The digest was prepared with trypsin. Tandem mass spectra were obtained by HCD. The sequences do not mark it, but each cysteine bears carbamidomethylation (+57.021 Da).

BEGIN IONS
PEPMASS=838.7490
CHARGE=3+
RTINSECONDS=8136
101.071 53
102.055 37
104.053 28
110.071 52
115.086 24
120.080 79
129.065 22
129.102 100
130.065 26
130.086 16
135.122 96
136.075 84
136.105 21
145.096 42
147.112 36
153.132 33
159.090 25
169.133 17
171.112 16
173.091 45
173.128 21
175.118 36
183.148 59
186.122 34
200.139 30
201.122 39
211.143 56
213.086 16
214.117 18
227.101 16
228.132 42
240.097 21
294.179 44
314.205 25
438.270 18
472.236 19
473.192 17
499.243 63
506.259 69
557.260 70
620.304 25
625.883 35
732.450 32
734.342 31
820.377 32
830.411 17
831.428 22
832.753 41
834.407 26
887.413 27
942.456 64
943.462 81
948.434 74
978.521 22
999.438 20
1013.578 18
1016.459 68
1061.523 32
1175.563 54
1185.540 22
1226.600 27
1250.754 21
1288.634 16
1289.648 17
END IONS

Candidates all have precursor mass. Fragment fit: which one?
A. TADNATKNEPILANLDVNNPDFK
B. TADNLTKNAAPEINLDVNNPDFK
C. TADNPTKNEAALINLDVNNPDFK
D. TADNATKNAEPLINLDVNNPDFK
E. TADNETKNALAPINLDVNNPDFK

TADNATKNAEPLINLDVNNPDFK (D).

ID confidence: 99%
Matched peaks: 147.112 -> y1, 294.179 -> y2, 506.259 -> y4, 620.304 -> y5, 734.342 -> y6, 948.434 -> y8, 1061.523 -> y9, 1175.563 -> y10, 173.091 -> b2, 473.192 -> b5, 887.413 -> b9, 1016.459 -> b10, 557.260 -> b11^2, 1226.600 -> b12, 129.102 -> y1-H2O, 130.086 -> y1-NH3, 999.438 -> b10-NH3, 145.096 -> a2, 832.753 -> prec-H2O^3, 438.270 -> internal-PLIN, 102.055 -> imm E, 120.080 -> imm F